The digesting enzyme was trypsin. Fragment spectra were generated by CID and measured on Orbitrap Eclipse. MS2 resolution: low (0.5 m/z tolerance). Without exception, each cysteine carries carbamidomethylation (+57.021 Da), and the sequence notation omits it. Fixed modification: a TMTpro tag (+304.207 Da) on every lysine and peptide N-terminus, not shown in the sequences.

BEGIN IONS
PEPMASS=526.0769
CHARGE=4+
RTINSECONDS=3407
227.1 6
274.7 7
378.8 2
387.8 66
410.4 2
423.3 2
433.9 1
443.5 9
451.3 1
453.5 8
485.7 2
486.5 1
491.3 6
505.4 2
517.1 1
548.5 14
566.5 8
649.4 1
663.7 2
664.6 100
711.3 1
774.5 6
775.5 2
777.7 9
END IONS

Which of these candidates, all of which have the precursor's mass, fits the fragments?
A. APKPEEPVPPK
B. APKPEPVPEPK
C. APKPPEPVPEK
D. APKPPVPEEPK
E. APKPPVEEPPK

The answer is B, APKPEPVPEPK. b and y ions matched in the spectrum: 7 for A, 10 for B, 3 for C, 5 for D and 8 for E.

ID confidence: high, 99%
Peak labels: [(274.7, "y2++"), (387.8, "y4++"), (453.5, "b3++"), (485.7, "y6++"), (548.5, "y2"), (566.5, "b5++"), (664.6, "b7++"), (774.5, "y4"), (775.5, "y4 M+1"), (777.7, "b9++")]